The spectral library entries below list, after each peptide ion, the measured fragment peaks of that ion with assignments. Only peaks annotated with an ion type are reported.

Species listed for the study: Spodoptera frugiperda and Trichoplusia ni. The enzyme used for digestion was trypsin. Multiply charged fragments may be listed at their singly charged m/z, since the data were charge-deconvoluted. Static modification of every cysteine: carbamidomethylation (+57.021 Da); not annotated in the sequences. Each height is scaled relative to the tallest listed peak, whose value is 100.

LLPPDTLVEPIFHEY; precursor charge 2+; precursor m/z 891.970
110.072 : 100 = imm. H
120.081 : 34 = imm. F
136.076 : 18 = imm. Y
183.149 : 9 = internal LP-CO
185.091 : 4 = internal PD-CO
199.180 : 21 = a2
211.144 : 7 = internal LP
213.087 : 10 = internal PD
215.139 : 4 = internal TL
227.176 : 10 = b2
239.116 : 4 = internal HE-CO
249.098 : 4 = internal HE-H2O
257.142 : 7 = internal FH-CO
267.108 : 25 = internal HE
285.135 : 16 = internal FH
293.113 : 12 = y2-H2O
296.123 : 4 = internal PDT-H2O
310.140 : 15 = internal PPD
314.134 : 11 = internal PDT
411.186 : 8 = internal PPDT
414.177 : 11 = internal FHE
427.217 : 8 = internal PDTL
448.183 : 33 = y3
495.272 : 4 = internal PIFH
524.272 : 11 = internal PPDTL
526.285 : 4 = internal PDTLV
595.250 : 15 = y4
623.341 : 14 = internal PPDTLV
655.327 : 5 = internal PDTLVE
769.881 : 4 = y13-H2O 2+
805.388 : 29 = y6
1033.502 : 9 = y8
1146.579 : 4 = y9
1459.701 : 11 = y12
1556.761 : 54 = y13
Probability correct: 0.99

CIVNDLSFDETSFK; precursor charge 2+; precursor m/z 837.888
120.081 : 4 = imm. F
129.102 : 6 = y1-H2O
130.086 : 5 = y1-NH3
133.043 : 10 = a1
147.113 : 11 = y1
183.113 : 19 = internal LS-H2O
201.124 : 5 = internal LS
229.119 : 2 = internal DL
246.127 : 100 = a2
274.122 : 38 = b2
294.181 : 5 = y2
327.203 : 7 = internal IVN
329.145 : 5 = internal VND
343.161 : 3 = internal NDL
373.190 : 6 = b3
381.214 : 7 = y3
482.261 : 9 = y4
593.293 : 3 = y5-H2O
611.304 : 7 = y5
726.329 : 6 = y6
873.398 : 5 = y7
960.431 : 11 = y8
1073.515 : 6 = y9
1188.544 : 5 = y10
1302.587 : 7 = y11
1401.655 : 7 = y12
Probability correct: 0.99